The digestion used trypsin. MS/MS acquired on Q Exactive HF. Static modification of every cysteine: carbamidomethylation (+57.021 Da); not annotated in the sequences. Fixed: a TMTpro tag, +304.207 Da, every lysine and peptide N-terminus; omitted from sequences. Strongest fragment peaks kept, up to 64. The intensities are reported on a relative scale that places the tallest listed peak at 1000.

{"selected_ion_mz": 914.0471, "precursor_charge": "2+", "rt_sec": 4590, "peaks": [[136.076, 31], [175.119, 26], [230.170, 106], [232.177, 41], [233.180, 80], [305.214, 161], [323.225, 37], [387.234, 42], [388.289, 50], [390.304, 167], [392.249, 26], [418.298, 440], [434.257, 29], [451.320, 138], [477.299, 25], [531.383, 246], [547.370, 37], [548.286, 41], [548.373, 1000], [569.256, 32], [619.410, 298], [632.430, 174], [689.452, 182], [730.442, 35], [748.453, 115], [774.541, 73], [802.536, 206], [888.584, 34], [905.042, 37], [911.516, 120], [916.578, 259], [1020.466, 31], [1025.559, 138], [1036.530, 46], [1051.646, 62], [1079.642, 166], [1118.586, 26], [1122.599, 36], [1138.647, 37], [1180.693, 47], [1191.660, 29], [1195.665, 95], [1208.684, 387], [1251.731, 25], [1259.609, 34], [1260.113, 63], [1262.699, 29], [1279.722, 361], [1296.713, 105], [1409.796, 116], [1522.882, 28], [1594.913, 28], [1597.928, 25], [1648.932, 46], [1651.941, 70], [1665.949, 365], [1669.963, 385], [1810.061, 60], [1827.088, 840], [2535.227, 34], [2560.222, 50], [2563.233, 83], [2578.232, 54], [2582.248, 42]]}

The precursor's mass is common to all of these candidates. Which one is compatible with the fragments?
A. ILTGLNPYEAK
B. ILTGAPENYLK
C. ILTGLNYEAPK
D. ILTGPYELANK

C

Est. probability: 99%
Ions assigned: 548.37 y2, 1827.09 precursor, 418.30 b1, 1208.68 b8, 1279.72 b9, 619.41 y3, 916.58 b6, 531.38 b2, 802.54 b5, 689.45 b4, 632.43 b3, 390.30 a1, 1079.64 b7, 305.21 intact tag, 1025.56 y6, 451.32 y1, 911.52 y5, 1409.80 y10, 748.45 y4, 1296.71 y9, 1195.67 y8, 774.54 a5, 1051.65 a7, 1180.69 a8, 1138.65 y7, 905.04 precursor-18^2, 730.44 y4-18, 888.58 a6, 136.08 imm Y, 1262.70 b9-17, 1191.66 b8-17, 1251.73 a9